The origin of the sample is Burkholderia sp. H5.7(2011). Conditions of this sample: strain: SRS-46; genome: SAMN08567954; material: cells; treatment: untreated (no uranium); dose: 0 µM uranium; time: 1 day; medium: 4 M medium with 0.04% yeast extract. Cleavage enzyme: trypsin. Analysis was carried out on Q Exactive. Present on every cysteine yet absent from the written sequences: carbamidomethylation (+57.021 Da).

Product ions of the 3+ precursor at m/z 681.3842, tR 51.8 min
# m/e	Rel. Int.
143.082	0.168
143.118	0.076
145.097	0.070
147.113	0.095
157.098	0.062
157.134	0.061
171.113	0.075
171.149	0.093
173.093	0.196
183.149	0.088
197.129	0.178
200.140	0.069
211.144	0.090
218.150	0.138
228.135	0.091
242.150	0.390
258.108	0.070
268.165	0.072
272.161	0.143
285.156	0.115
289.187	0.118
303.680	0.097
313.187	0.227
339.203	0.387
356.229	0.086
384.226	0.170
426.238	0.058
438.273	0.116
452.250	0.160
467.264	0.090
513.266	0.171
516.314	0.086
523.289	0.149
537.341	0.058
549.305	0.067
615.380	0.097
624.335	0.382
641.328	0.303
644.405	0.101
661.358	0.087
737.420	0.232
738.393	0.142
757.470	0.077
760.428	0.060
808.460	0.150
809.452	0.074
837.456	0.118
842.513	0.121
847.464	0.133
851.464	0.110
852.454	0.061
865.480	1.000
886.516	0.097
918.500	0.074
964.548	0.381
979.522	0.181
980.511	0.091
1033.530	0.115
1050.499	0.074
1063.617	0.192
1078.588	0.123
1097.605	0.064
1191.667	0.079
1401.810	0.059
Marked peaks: y1 +K (147.113), y2 +A (218.150), y3 +A (289.187), y3++ (145.097), y4 +Y (452.250), y5 +A (523.289), y6 +T (624.335), y7 +I (737.420), y8 +A (808.460), y9 +G (865.480), y10 +V (964.548), y11 +V (1063.617), y12 +Q (1191.667), y14 +PL (1401.810), b2 +AA (143.082), b3 +V (242.150), b4 +A (313.187), b5 +A (384.226), b6 +E (513.266), b7 +Q (641.328), b9 +PL (851.464), b10 +Q (979.522), b11 +V (1078.588), y2-H2O (200.140), y3-NH3 (272.161), y9-H2O (847.464), a5 (356.229), int. AV-CO (143.118), int. VG (157.098), int. AV (171.113), int. TA (173.093), int. PL-CO (183.149), int. PL (211.144), int. QV (228.135), int. EQ (258.108), int. QPL (339.203), int. PLQV (438.273), int. QPLQ (467.264), int. PLQVV (537.341)
Rank 1: AAVAAEQPLQVVGAITAYAAK
ID confidence: 99%
Modified residues: none
Calculated mass: 2041.1208 Da
Precursor mass error: +4.9 ppm
Explained intensity: 75%
Bond coverage: 18 of 20
Observed mass: 2041.131 Da
Order not fixed by the main ion series: P8-L9